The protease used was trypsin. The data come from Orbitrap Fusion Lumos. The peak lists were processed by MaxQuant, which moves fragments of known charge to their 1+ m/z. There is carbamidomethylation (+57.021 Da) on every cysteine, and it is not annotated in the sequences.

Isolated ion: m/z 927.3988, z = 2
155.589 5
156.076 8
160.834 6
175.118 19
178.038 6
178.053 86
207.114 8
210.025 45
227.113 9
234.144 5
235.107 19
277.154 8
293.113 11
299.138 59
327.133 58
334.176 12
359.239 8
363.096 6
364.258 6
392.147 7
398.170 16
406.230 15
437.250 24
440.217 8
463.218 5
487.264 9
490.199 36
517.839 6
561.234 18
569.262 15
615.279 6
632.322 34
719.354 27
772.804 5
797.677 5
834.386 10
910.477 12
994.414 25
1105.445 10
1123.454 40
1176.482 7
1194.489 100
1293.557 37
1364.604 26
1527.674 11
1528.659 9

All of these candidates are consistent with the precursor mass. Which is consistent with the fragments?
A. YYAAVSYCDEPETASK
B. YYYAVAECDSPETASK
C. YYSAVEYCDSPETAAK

Answer: B
Matched b and y ions per candidate: 6 for A, 14 for B and 2 for C.

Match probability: 99%
Peak assignments: 207.11 YA-CO internal, 234.14 y2, 235.11 YA internal, 299.14 a2, 327.13 b2, 334.18 YAV internal, 363.10 CDS internal, 398.17 YYA internal, 406.23 y4, 490.20 b3, 561.23 b4, 632.32 y6, 719.35 y7, 834.39 y8, 994.41 y9, 1105.45 y10-H2O, 1123.45 y10, 1176.48 y11-H2O, 1194.49 y11, 1293.56 y12, 1364.60 y13, 1527.67 y14